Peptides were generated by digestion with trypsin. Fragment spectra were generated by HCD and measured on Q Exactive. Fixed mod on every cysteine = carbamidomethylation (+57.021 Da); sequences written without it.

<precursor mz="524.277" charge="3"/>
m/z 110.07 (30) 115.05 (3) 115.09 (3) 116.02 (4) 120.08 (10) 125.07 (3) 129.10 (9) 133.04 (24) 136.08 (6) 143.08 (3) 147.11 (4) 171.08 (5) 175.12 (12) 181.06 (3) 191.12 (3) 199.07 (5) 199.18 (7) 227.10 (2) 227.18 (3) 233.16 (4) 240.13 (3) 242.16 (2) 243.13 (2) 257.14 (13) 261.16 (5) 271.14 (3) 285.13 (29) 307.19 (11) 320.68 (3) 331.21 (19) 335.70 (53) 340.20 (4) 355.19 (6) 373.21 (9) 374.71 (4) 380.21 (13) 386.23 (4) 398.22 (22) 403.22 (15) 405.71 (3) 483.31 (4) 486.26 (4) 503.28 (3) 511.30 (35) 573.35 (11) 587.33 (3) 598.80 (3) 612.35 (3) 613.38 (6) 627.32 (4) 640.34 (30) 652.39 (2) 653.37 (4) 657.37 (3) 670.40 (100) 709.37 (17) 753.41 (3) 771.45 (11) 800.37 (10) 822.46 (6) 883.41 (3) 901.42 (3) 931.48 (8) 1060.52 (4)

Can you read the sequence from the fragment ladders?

Given a precursor m/z of 524.277 and a charge of 3+, the neutral mass equals 1569.809 Da.

y-ion ladder, read starting at the C-terminus, from H2O plus a proton (19.018):
y1 175.12: +156.10 = R
y(n) 331.21: +156.09 = possibly R, or G + V (order not shown)
y(n) 573.35: +242.14 = possibly E + L/I, or K + N (order not shown)
y(n) 670.40: +97.05 = P
y(n) 771.45: +101.05 = T
y(n) 931.48: +160.03 = C(+57.02)
y(n) 1060.52: +129.04 = E
Remainder from the last y ion to MH+: 510.30 = a stretch of undetermined residues

b series, read from the N-terminus, starting from a proton (1.007):
b2 285.13: +284.12 = possibly F + H (order not shown)
b3 398.22: +113.09 = L/I
b4 511.30: +113.08 = L/I
b5 640.34: +129.04 = E
b6 800.37: +160.03 = C(+57.02)
b7 901.42: +101.05 = T

What the steps support is [gap 284.12]LLECTP[gap 242.14][gap 156.09]R; they leave the rest open. Mass does not tell L from I, so L stands for either.

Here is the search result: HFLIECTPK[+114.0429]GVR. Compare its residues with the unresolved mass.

HF weighs 284.127, for the gap of 284.12.
K[+114.0429] weighs 242.138, for the gap of 242.14.
GV weighs 156.090, for the gap of 156.09.
Total: 1569.809 Da calculated, 1569.809 Da from the precursor.

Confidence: secure, 99%
Explained peaks:
110.07,imm(H)
120.08,imm(F)
133.04,imm(C(cam))
175.12,y1
199.18,internal-LI-CO
227.18,internal-LI
233.16,internal-FL-CO
243.13,internal-IE
257.14,a2
261.16,internal-FL
285.13,b2
320.68,b5^2
331.21,y3
335.70,y5^2
340.20,internal-PK[+114.0429]
380.21,b3-H2O
386.23,y6^2
398.22,b3
483.31,a4
503.28,internal-FLIE
511.30,b4
573.35,y4
612.35,a5
640.34,b5
653.37,y5-NH3
670.40,y5
771.45,y6
800.37,b6
883.41,b7-H2O
901.42,b7
931.48,y7
1060.52,y8